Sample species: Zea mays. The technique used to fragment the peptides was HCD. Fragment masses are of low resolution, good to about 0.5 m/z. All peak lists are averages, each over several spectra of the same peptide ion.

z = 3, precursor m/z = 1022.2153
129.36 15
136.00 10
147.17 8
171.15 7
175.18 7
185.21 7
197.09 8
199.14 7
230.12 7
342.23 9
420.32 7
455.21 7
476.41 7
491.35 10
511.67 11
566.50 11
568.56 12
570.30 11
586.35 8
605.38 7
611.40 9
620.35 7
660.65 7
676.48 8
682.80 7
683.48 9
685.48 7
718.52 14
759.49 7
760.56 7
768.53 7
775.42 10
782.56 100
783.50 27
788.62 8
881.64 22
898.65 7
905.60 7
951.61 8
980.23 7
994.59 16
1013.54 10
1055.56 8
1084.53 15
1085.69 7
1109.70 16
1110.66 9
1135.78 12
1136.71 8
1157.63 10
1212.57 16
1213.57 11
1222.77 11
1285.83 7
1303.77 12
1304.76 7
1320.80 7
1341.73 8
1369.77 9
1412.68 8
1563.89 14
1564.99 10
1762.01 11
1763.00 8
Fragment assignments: y7+ at 782.56, y7+ isotope at 783.50, y8+ or y16++ at 881.64, y10+ at 1109.70, y9+ at 994.59, y14+ at 1563.89, b13+ at 1303.77, y11+ at 1222.77, b11++ at 566.50, y16+ at 1762.01, y14+ isotope at 1564.99, y10+ isotope at 1110.66, y12++ at 676.48, y5+ at 586.35, y16+ isotope at 1763.00, b2-NH3+ at 197.09, b13-H2O+ at 1285.83, y1+ at 175.18, b13+ isotope at 1304.76, y6+ at 685.48
Likeliest peptide: VNGQKPPPALEATPTPDELDLVPVSNLPR
Conf.: strong
Other possibilities: none
Explained intensity: 45%